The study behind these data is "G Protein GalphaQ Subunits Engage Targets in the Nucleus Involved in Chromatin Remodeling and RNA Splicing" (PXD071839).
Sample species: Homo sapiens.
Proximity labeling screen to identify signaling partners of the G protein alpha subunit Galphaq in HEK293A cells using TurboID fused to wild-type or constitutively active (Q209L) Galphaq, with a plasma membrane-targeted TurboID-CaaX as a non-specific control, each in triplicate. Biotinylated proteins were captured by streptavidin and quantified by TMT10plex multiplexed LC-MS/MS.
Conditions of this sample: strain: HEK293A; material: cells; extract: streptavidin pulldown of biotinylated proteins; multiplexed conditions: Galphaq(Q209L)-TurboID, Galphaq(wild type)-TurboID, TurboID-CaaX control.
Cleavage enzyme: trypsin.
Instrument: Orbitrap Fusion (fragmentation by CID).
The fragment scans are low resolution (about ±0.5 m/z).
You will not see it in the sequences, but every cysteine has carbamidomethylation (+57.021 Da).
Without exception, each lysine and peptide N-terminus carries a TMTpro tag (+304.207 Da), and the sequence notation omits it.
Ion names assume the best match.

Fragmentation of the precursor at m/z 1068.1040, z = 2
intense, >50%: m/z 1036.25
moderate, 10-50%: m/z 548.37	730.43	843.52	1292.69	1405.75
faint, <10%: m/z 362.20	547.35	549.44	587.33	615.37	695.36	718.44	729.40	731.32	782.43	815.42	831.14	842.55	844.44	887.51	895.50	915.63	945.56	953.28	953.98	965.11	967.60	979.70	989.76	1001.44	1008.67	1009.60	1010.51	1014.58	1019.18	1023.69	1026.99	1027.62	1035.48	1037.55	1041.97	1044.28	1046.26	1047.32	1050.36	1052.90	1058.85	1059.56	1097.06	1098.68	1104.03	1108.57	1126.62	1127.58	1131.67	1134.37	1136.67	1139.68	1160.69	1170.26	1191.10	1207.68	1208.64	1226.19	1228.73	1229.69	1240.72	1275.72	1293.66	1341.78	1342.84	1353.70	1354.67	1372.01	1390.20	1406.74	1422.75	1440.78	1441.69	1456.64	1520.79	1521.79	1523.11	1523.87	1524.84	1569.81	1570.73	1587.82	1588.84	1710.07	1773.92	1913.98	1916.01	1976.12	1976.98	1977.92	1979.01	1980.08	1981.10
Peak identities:
y2: 548.37
y3: 695.36
y4: 782.43
y5: 895.50
y6: 1009.60
y9: 1292.69
y10: 1405.75
y11: 1520.79
y14^2: 887.51
b4: 615.37
b5: 730.43
b6: 843.52
b8: 1027.62
b9: 1126.62
b10: 1240.72
b11: 1353.70
b12: 1440.78
b13: 1587.82
b12-18: 1422.75
y2+i: 549.44
b5+i: 731.32
b6+i: 844.44
y6+i: 1010.51
b9+i: 1127.58
y9+i: 1293.66
b11+i: 1354.67
y10+i: 1406.74
b12+i: 1441.69
y11+i: 1521.79
b13+i: 1588.84
Hits: {"GPGVDLPSVNLSM[Oxidation]PK": "99%"}
Mods: oxidation on M13; Elemental formula: C82[13C]14H161N19[15N]4O28S; Calculated mass: 2134.1953 Da; From protein: Neuroblast differentiation-associated protein AHNAK (AHNAK, Q09666); Observed mass: 2134.193 Da